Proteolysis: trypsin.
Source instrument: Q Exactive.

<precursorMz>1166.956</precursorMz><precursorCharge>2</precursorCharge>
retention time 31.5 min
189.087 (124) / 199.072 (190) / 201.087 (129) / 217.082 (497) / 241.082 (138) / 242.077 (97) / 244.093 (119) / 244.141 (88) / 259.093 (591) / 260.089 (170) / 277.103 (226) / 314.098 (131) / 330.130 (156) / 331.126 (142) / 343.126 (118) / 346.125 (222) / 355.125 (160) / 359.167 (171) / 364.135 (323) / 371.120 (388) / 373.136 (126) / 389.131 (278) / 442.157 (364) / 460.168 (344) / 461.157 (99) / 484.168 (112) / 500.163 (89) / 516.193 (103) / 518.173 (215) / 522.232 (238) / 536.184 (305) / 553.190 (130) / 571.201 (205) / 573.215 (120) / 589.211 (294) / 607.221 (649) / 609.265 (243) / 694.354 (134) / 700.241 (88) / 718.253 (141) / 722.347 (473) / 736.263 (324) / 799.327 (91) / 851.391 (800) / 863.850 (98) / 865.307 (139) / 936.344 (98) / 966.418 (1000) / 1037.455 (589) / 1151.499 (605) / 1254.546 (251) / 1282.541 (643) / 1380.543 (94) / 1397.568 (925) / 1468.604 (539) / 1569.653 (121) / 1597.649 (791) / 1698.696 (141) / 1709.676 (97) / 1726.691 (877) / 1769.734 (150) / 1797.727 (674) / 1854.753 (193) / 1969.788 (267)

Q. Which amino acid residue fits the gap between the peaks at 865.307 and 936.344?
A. Here the gap is 71.037, a match for alanine (A) with its residue mass of 71.037.

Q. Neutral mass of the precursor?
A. Taking the proton mass 1.00728 off the m/z and then multiplying by 2 gives 2331.897 Da.

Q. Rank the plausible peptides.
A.
* SRDYSLEDANMDAEEAGDSEE [0.99]

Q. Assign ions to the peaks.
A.
mz,ion
189.09,int(SE-CO)
199.07,int(SE-H2O)
201.09,int(AE)
217.08,int(SE)
242.08,int(GDS-H2O)
244.09,int(AGD)
244.14,b2
259.09,y2-H2O
260.09,int(GDS)
277.10,y2
330.13,int(AEE)
331.13,int(AGDS)
346.13,y3-H2O
359.17,b3
364.14,y3
373.14,int(EAGD)
389.13,int(GDSE)
461.16,y4-H2O
518.17,y5-H2O
522.23,b4
536.18,y5
589.21,y6-H2O
607.22,y6
609.27,b5
694.35,a6
718.25,y7-H2O
722.35,b6
736.26,y7
799.33,b14(2+)
851.39,b7
863.85,b15(2+)
865.31,y8
936.34,y9
966.42,b8
1037.46,b9
1151.50,b10
1254.55,a11
1282.54,b11
1380.54,b12-NH3
1397.57,b12
1468.60,b13
1569.65,a14
1597.65,b14
1698.70,a15
1709.68,b15-NH3
1726.69,b15
1769.73,a16
1797.73,b16
1854.75,b17
1969.79,b18

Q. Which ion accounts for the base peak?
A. Assignment for m/z 966.418: b8, i.e. the first 8 residues (SRDYSLED), charge 1+.

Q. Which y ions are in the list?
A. y2, y3, y5, y6, y7, y8 and y9.